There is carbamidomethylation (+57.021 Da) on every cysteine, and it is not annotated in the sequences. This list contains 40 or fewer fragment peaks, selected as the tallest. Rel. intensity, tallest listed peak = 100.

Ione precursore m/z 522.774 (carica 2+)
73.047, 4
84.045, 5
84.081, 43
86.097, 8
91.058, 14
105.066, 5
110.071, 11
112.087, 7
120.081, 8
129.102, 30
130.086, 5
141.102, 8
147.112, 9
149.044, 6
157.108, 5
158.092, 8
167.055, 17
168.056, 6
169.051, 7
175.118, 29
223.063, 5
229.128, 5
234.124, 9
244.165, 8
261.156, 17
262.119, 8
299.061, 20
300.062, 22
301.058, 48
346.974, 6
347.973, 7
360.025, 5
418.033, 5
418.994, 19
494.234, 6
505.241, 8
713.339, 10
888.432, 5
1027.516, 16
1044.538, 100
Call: RELAEEAAR
Conf.: 65%
Alternative assignments: RFFGSFGAR, 5%
More than one sequence is compatible with the scan.
Annotated peaks (best match):
| m/z | ion |
|---|---|
| 175.118 | y1 |
| 888.432 | y8 |
| 157.108 | y1-H2O |
| 158.092 | y1-NH3 |
| 229.128 | y2-NH3 |
| 1044.538 | p |
| 84.045 | Imm-E-H2O |
| 86.097 | Imm-L/I |
| 112.087 | Imm-R-NH3 |

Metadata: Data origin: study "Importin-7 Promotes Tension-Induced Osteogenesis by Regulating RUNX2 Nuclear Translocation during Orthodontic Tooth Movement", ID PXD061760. Taxonomy: Rattus norvegicus. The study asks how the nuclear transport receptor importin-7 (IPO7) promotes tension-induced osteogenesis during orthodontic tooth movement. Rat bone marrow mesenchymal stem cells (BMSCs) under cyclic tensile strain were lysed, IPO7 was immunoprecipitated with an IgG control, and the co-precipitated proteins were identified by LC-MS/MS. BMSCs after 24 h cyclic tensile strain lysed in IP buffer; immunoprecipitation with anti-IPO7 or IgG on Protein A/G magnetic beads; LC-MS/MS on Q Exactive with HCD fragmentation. Sample details: material: bone marrow mesenchymal stem cells (lysate); pull-down: anti-IPO7 antibody; extract: immunoprecipitate. Protein digestion was performed with trypsin. Which instrument? Q Exactive. Where isotope peaks gave a fragment's charge, it was converted to its singly charged m/z.